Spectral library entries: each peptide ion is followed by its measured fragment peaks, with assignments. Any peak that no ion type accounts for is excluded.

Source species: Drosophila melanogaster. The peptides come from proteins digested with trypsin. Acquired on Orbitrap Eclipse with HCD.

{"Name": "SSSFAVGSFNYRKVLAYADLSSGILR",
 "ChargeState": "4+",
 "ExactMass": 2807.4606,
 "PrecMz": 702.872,
 "m_z": [1278.704, 1200.655, 1165.629, 1165.136, 1115.601, 1094.583, 1087.091, 1032.512, 931.520, 860.483, 850.129, 849.795, 800.772, 777.093, 745.456, 744.071, 632.372, 545.341, 480.209, 462.198, 458.309, 391.161, 306.145, 288.135, 244.093, 235.108, 219.113, 207.113, 201.123, 175.119, 175.071, 157.061],
 "rel": [10, 12, 36, 14, 48, 26, 9, 17, 38, 48, 17, 9, 25, 18, 30, 17, 100, 49, 8, 8, 32, 9, 26, 11, 27, 25, 10, 34, 8, 11, 18, 12],
 "label": ["y12", "y22^2", "y11", "y21^2", "y20^2", "y10", "y19^2", "b19^2", "y9", "y8", "y23^3 iso1", "y23^3", "y22^3", "y21^3", "y7", "y20^3", "y6", "y5", "b5", "b5-H2O", "y4", "b4-H2O", "internal SFA", "internal SFA-H2O", "b3-H2O", "internal SF", "internal FA", "internal SF-CO", "internal LS", "y1", "b2", "b2-H2O"]}
Estimated probability: 99%

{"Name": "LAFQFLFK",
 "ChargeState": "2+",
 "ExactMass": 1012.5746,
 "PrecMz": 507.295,
 "m_z": [900.496, 829.460, 682.392, 665.368, 607.323, 554.334, 536.287, 494.240, 460.255, 423.203, 415.234, 407.266, 389.219, 347.172, 294.182, 276.171, 276.135, 261.160, 219.113, 191.118, 185.128, 157.133, 147.113, 130.086, 129.102, 120.081],
 "rel": [66, 100, 24, 16, 6, 41, 14, 10, 5, 31, 6, 18, 8, 10, 34, 6, 34, 10, 5, 6, 39, 87, 14, 6, 12, 56],
 "label": ["y7", "y6", "y5", "y5-NH3", "b5", "y4", "internal FQFL", "internal AFQF", "b4", "internal FQF", "y6^2", "y3", "internal QFL", "internal AFQ", "y2", "y2-H2O", "internal FQ", "internal FL", "internal AF", "internal AF-CO", "b2", "a2", "y1", "y1-NH3", "y1-H2O", "immonium F"]}
Estimated probability: 99%

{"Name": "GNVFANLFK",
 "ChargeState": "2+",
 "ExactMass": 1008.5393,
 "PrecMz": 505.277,
 "m_z": [838.481, 739.412, 592.344, 521.308, 446.240, 407.265, 333.155, 299.172, 294.181, 271.140, 172.072, 155.045, 147.113, 129.102, 120.081],
 "rel": [21, 80, 66, 14, 12, 10, 20, 18, 29, 14, 100, 24, 13, 14, 32],
 "label": ["y7", "y6", "y5", "y4", "internal FANL", "y3", "internal FAN", "internal ANL", "y2", "b3", "b2", "b2-NH3", "y1", "y1-H2O", "immonium F"]}
Estimated probability: 99%

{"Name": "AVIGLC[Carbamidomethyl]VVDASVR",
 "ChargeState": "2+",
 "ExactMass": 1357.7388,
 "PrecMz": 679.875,
 "m_z": [1188.638, 1075.555, 1018.535, 905.450, 888.429, 745.420, 646.352, 547.284, 432.257, 341.218, 284.197, 175.119, 171.113, 143.118],
 "rel": [21, 100, 22, 91, 9, 45, 52, 18, 36, 27, 10, 9, 36, 27],
 "label": ["y11", "y10", "y9", "y8", "y8-NH3", "y7", "y6", "y5", "y4", "b4", "b3", "y1", "b2", "a2"]}
Estimated probability: 99%

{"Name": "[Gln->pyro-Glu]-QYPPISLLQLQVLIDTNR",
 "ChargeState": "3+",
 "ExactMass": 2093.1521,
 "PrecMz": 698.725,
 "m_z": [1199.672, 1071.613, 958.528, 941.503, 830.472, 764.398, 731.404, 651.313, 621.396, 618.320, 582.292, 554.297, 508.312, 505.236, 442.266, 395.229, 390.209, 372.155, 242.150, 201.123, 175.119],
 "rel": [11, 21, 31, 11, 62, 11, 100, 12, 18, 77, 24, 16, 16, 46, 10, 9, 39, 21, 28, 10, 12],
 "label": ["y10", "y9", "y8", "y8-NH3", "y7", "b7-H2O", "y6", "b6-H2O", "internal PPISLL", "y5", "b5", "a5", "internal PPISL", "y4", "internal SLLQ", "internal PPIS", "y3", "b3", "internal LQ", "internal IS", "y1"]}
Estimated probability: 99%